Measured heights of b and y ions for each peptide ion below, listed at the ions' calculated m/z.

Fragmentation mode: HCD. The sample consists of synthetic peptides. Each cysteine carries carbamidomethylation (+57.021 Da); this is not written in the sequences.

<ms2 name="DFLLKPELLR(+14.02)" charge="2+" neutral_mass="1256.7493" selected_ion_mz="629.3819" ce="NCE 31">
<data>
  <Peak m_z="189.1346" intensity="60" label="y1"/>
  <Peak m_z="263.1026" intensity="400" label="b2"/>
  <Peak m_z="302.2187" intensity="10" label="y2"/>
  <Peak m_z="321.2027" intensity="20" label="y5^2"/>
  <Peak m_z="376.1867" intensity="450" label="b3"/>
  <Peak m_z="385.2502" intensity="110" label="y6^2"/>
  <Peak m_z="415.3027" intensity="20" label="y3"/>
  <Peak m_z="441.7922" intensity="30" label="y7^2"/>
  <Peak m_z="489.2708" intensity="50" label="b4"/>
  <Peak m_z="498.3342" intensity="100" label="y8^2"/>
  <Peak m_z="544.3453" intensity="20" label="y4"/>
  <Peak m_z="571.8684" intensity="100" label="y9^2"/>
  <Peak m_z="641.3981" intensity="999" label="y5"/>
  <Peak m_z="769.4930" intensity="370" label="y6"/>
  <Peak m_z="882.5771" intensity="240" label="y7"/>
  <Peak m_z="995.6612" intensity="60" label="y8"/>
</data>
</ms2>

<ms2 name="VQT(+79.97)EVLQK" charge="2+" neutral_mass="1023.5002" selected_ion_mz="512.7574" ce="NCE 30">
<data>
  <Peak m_z="147.1128" intensity="999" label="y1"/>
  <Peak m_z="228.1343" intensity="999" label="b2"/>
  <Peak m_z="244.1656" intensity="270" label="y4^2"/>
  <Peak m_z="275.1714" intensity="450" label="y2"/>
  <Peak m_z="388.2554" intensity="789" label="y3"/>
  <Peak m_z="409.1483" intensity="100" label="b3"/>
  <Peak m_z="463.2231" intensity="769" label="y7^2"/>
  <Peak m_z="487.3239" intensity="500" label="y4"/>
  <Peak m_z="616.3665" intensity="470" label="y5"/>
  <Peak m_z="637.2593" intensity="100" label="b5"/>
  <Peak m_z="797.3804" intensity="589" label="y6"/>
  <Peak m_z="925.4390" intensity="140" label="y7"/>
</data>
</ms2>

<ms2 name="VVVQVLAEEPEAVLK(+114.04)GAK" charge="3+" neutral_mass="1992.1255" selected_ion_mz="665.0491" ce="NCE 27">
<data>
  <Peak m_z="147.1128" intensity="200" label="y1"/>
  <Peak m_z="199.1441" intensity="719" label="b2"/>
  <Peak m_z="275.1714" intensity="210" label="y3"/>
  <Peak m_z="298.2125" intensity="100" label="b3"/>
  <Peak m_z="426.2711" intensity="170" label="b4"/>
  <Peak m_z="513.8007" intensity="949" label="y9^2"/>
  <Peak m_z="517.3093" intensity="260" label="y4"/>
  <Peak m_z="525.3395" intensity="160" label="b5"/>
  <Peak m_z="630.3933" intensity="400" label="y5"/>
  <Peak m_z="638.4236" intensity="90" label="b6"/>
  <Peak m_z="642.8433" intensity="70" label="y11^2"/>
  <Peak m_z="678.3619" intensity="240" label="y12^2"/>
  <Peak m_z="709.4607" intensity="100" label="b7"/>
  <Peak m_z="729.4617" intensity="210" label="y6"/>
  <Peak m_z="734.9039" intensity="330" label="y13^2"/>
  <Peak m_z="784.4381" intensity="500" label="y14^2"/>
  <Peak m_z="800.4988" intensity="220" label="y7"/>
  <Peak m_z="838.5033" intensity="110" label="b8"/>
  <Peak m_z="848.4674" intensity="200" label="y15^2"/>
  <Peak m_z="898.0016" intensity="470" label="y16^2"/>
  <Peak m_z="929.5414" intensity="160" label="y8"/>
  <Peak m_z="967.5459" intensity="130" label="b9"/>
  <Peak m_z="1026.5942" intensity="999" label="y9"/>
  <Peak m_z="1155.6368" intensity="180" label="y10"/>
  <Peak m_z="1284.6794" intensity="160" label="y11"/>
  <Peak m_z="1355.7166" intensity="140" label="y12"/>
  <Peak m_z="1468.8005" intensity="110" label="y13"/>
</data>
</ms2>

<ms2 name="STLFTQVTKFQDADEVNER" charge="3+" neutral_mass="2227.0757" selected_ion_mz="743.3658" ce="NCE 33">
<data>
  <Peak m_z="175.1190" intensity="297" label="y1"/>
  <Peak m_z="189.0870" intensity="515" label="b2"/>
  <Peak m_z="302.1711" intensity="312" label="b3"/>
  <Peak m_z="304.1616" intensity="94" label="y2"/>
  <Peak m_z="418.2045" intensity="343" label="y3"/>
  <Peak m_z="449.2395" intensity="109" label="b4"/>
  <Peak m_z="517.2729" intensity="390" label="y4"/>
  <Peak m_z="550.2871" intensity="31" label="b5"/>
  <Peak m_z="611.7704" intensity="31" label="y10^2"/>
  <Peak m_z="646.3155" intensity="702" label="y5"/>
  <Peak m_z="675.8179" intensity="359" label="y11^2"/>
  <Peak m_z="726.3417" intensity="500" label="y12^2"/>
  <Peak m_z="761.3424" intensity="578" label="y6"/>
  <Peak m_z="775.8759" intensity="312" label="y13^2"/>
  <Peak m_z="832.3795" intensity="952" label="y7"/>
  <Peak m_z="839.9052" intensity="234" label="y14^2"/>
  <Peak m_z="890.4290" intensity="796" label="y15^2"/>
  <Peak m_z="947.4065" intensity="983" label="y8"/>
  <Peak m_z="963.9633" intensity="531" label="y16^2"/>
  <Peak m_z="1020.5052" intensity="156" label="y17^2"/>
  <Peak m_z="1075.4651" intensity="546" label="y9"/>
  <Peak m_z="1222.5334" intensity="999" label="y10"/>
  <Peak m_z="1350.6284" intensity="234" label="y11"/>
  <Peak m_z="1451.6761" intensity="297" label="y12"/>
</data>
</ms2>

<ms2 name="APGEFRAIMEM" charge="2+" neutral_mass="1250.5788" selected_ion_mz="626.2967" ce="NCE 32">
<data>
  <Peak m_z="150.0583" intensity="464" label="y1"/>
  <Peak m_z="169.0972" intensity="202" label="b2"/>
  <Peak m_z="226.1186" intensity="50" label="b3"/>
  <Peak m_z="279.1009" intensity="131" label="y2"/>
  <Peak m_z="329.6690" intensity="91" label="b6^2"/>
  <Peak m_z="355.1612" intensity="61" label="b4"/>
  <Peak m_z="365.1876" intensity="50" label="b7^2"/>
  <Peak m_z="410.1414" intensity="111" label="y3"/>
  <Peak m_z="421.7296" intensity="121" label="b8^2"/>
  <Peak m_z="487.2498" intensity="71" label="b9^2"/>
  <Peak m_z="551.7711" intensity="101" label="b10^2"/>
  <Peak m_z="590.7781" intensity="686" label="y10^2"/>
  <Peak m_z="658.3307" intensity="131" label="b6"/>
  <Peak m_z="729.3679" intensity="121" label="b7"/>
  <Peak m_z="750.3637" intensity="101" label="y6"/>
  <Peak m_z="842.4519" intensity="394" label="b8"/>
  <Peak m_z="897.4321" intensity="414" label="y7"/>
  <Peak m_z="973.4924" intensity="444" label="b9"/>
  <Peak m_z="1026.4747" intensity="151" label="y8"/>
  <Peak m_z="1083.4962" intensity="999" label="y9"/>
  <Peak m_z="1102.5350" intensity="222" label="b10"/>
  <Peak m_z="1180.5490" intensity="121" label="y10"/>
</data>
</ms2>

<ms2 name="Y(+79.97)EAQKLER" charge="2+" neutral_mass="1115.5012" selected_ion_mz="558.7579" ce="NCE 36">
<data>
  <Peak m_z="175.1190" intensity="999" label="y1"/>
  <Peak m_z="273.1739" intensity="40" label="y4^2"/>
  <Peak m_z="304.1616" intensity="380" label="y2"/>
  <Peak m_z="337.2032" intensity="30" label="y5^2"/>
  <Peak m_z="372.7218" intensity="340" label="y6^2"/>
  <Peak m_z="373.0795" intensity="789" label="b2"/>
  <Peak m_z="417.2456" intensity="689" label="y3"/>
  <Peak m_z="437.2431" intensity="180" label="y7^2"/>
  <Peak m_z="444.1166" intensity="170" label="b3"/>
  <Peak m_z="545.3406" intensity="879" label="y4"/>
  <Peak m_z="572.1752" intensity="50" label="b4"/>
  <Peak m_z="673.3992" intensity="420" label="y5"/>
  <Peak m_z="744.4363" intensity="849" label="y6"/>
  <Peak m_z="813.3542" intensity="30" label="b6"/>
  <Peak m_z="873.4789" intensity="90" label="y7"/>
  <Peak m_z="942.3969" intensity="50" label="b7"/>
</data>
</ms2>

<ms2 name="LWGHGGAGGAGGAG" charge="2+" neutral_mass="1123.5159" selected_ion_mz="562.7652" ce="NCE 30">
<data>
  <Peak m_z="147.0764" intensity="609" label="y2"/>
  <Peak m_z="204.0979" intensity="150" label="y3"/>
  <Peak m_z="261.1194" intensity="230" label="y4"/>
  <Peak m_z="300.1707" intensity="180" label="b2"/>
  <Peak m_z="332.1565" intensity="140" label="y5"/>
  <Peak m_z="432.7092" intensity="240" label="b10^2"/>
  <Peak m_z="461.2199" intensity="609" label="b11^2"/>
  <Peak m_z="489.7307" intensity="779" label="b12^2"/>
  <Peak m_z="525.2492" intensity="90" label="b13^2"/>
  <Peak m_z="736.3525" intensity="120" label="b8"/>
  <Peak m_z="793.3740" intensity="350" label="b9"/>
  <Peak m_z="825.3598" intensity="310" label="y12"/>
  <Peak m_z="864.4111" intensity="549" label="b10"/>
  <Peak m_z="921.4326" intensity="290" label="b11"/>
  <Peak m_z="978.4540" intensity="999" label="b12"/>
  <Peak m_z="1011.4391" intensity="100" label="y13"/>
</data>
</ms2>

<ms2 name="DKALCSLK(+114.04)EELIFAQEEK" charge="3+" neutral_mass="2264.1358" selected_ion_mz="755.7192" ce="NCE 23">
<data>
  <Peak m_z="147.1128" intensity="40" label="y1"/>
  <Peak m_z="244.1292" intensity="90" label="b2"/>
  <Peak m_z="276.1554" intensity="50" label="y2"/>
  <Peak m_z="315.1663" intensity="40" label="b3"/>
  <Peak m_z="376.1847" intensity="20" label="y6^2"/>
  <Peak m_z="405.1980" intensity="40" label="y3"/>
  <Peak m_z="428.2504" intensity="150" label="b4"/>
  <Peak m_z="432.7267" intensity="20" label="y7^2"/>
  <Peak m_z="489.2687" intensity="10" label="y8^2"/>
  <Peak m_z="515.7711" intensity="110" label="b8^2"/>
  <Peak m_z="533.2566" intensity="100" label="y4"/>
  <Peak m_z="580.2924" intensity="110" label="b9^2"/>
  <Peak m_z="588.2810" intensity="170" label="b5"/>
  <Peak m_z="604.2937" intensity="280" label="y5"/>
  <Peak m_z="618.3113" intensity="10" label="y10^2"/>
  <Peak m_z="644.8137" intensity="250" label="b10^2"/>
  <Peak m_z="675.3130" intensity="60" label="b6"/>
  <Peak m_z="701.3558" intensity="599" label="b11^2"/>
  <Peak m_z="739.3803" intensity="160" label="y11^2"/>
  <Peak m_z="751.3621" intensity="999" label="y6"/>
  <Peak m_z="757.8978" intensity="589" label="b12^2"/>
  <Peak m_z="788.3971" intensity="240" label="b7"/>
  <Peak m_z="795.9223" intensity="20" label="y12^2"/>
  <Peak m_z="831.4320" intensity="180" label="b13^2"/>
  <Peak m_z="839.4384" intensity="80" label="y13^2"/>
  <Peak m_z="864.4462" intensity="599" label="y7"/>
  <Peak m_z="866.9506" intensity="90" label="b14^2"/>
  <Peak m_z="919.4537" intensity="170" label="y14^2"/>
  <Peak m_z="930.9799" intensity="60" label="b15^2"/>
  <Peak m_z="975.9957" intensity="80" label="y15^2"/>
  <Peak m_z="977.5302" intensity="290" label="y8"/>
  <Peak m_z="995.5012" intensity="60" label="b16^2"/>
  <Peak m_z="1011.5142" intensity="190" label="y16^2"/>
  <Peak m_z="1030.5350" intensity="60" label="b8"/>
  <Peak m_z="1060.0225" intensity="70" label="b17^2"/>
  <Peak m_z="1106.5729" intensity="150" label="y9"/>
  <Peak m_z="1159.5776" intensity="50" label="b9"/>
  <Peak m_z="1235.6154" intensity="150" label="y10"/>
  <Peak m_z="1288.6201" intensity="20" label="b10"/>
  <Peak m_z="1401.7042" intensity="20" label="b11"/>
</data>
</ms2>